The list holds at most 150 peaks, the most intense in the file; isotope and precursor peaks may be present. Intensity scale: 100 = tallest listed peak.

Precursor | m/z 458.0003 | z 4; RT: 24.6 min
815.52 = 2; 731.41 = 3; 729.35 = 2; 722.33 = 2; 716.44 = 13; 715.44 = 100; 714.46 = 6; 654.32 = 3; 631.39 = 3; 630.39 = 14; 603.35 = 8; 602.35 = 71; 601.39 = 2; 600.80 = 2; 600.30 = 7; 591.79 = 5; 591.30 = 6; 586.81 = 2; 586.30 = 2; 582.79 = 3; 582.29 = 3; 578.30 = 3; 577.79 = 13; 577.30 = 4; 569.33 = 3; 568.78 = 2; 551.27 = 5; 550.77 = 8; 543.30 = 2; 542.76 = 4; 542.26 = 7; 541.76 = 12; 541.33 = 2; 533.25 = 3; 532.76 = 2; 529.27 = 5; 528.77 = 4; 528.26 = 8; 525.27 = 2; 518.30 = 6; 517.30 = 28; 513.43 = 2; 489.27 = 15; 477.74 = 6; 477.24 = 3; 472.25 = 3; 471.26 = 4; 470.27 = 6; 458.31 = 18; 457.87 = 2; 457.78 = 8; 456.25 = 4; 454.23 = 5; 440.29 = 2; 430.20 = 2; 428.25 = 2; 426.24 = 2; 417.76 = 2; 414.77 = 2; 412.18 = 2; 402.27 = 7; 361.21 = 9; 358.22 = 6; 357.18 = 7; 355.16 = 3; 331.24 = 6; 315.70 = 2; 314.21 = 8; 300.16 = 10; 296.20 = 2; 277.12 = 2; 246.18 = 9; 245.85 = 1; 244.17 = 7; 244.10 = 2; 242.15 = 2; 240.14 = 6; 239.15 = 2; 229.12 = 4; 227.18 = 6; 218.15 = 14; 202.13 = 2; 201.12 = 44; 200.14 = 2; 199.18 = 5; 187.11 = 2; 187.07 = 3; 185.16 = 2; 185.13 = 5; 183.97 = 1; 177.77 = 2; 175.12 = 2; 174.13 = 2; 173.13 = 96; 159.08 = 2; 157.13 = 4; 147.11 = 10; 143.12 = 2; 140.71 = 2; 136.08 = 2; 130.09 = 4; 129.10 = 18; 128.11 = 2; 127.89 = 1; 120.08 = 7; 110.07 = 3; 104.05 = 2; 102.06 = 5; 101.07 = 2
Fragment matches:
  201.12 y2-NH3
  517.30 y5
  129.10 y1-H2O
  630.39 y6
  218.15 y2
  541.76 b10-H2O(2+)
  300.16 internal VAE
  147.11 y1
  550.77 b10(2+)
  314.21 y3-NH3
  542.26 b10-H2O(2+) M+1
  600.30 b11(2+)
  402.27 y4
  120.08 b2-H2O(2+)
  477.74 b9-NH3(2+)
  518.30 y5 M+1
  240.14 b2-NH3
  331.24 y3
  591.30 b11-H2O(2+)
  551.27 b10(2+) M+1
  454.23 b4-NH3
  102.06 immonium E
  471.26 b4
  542.76 b10-H2O(2+) M+2
  130.09 y1-NH3
  355.16 b3-NH3
  477.24 b9-H2O(2+)
  101.07 a1
  430.20 internal EKGD
  239.15 b2-H2O
  600.80 b11(2+) M+1
  200.14 y2-H2O
  525.27 b5-NH3
  315.70 y6(2+)
  202.13 y2-NH3 M+1
Candidates:
* QKDVAEKGDEVLDAIAK, probability 0.99
PTMs: none
Elemental formula: C78H133N21O29
Theoretical neutral mass: 1827.9578 Da
Precursor error: +7.8 ppm
Intensity explained: 33%
Source protein: Disulfide bond formation protein DsbA (C3Y92_11115, A0A4P6HKT8)
Observed mass: 1827.972 Da

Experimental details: The sample: material: cells; genotype: wild type; treatment: electron donor: methanol; dose: 20 mM; medium: sulfate basal medium with cobalt and vitamin B12; time: mid-exponential phase. The protein sample was treated with trypsin for digestion. Fragmentation was carried out by HCD, with Orbitrap Exploris 480 as the instrument.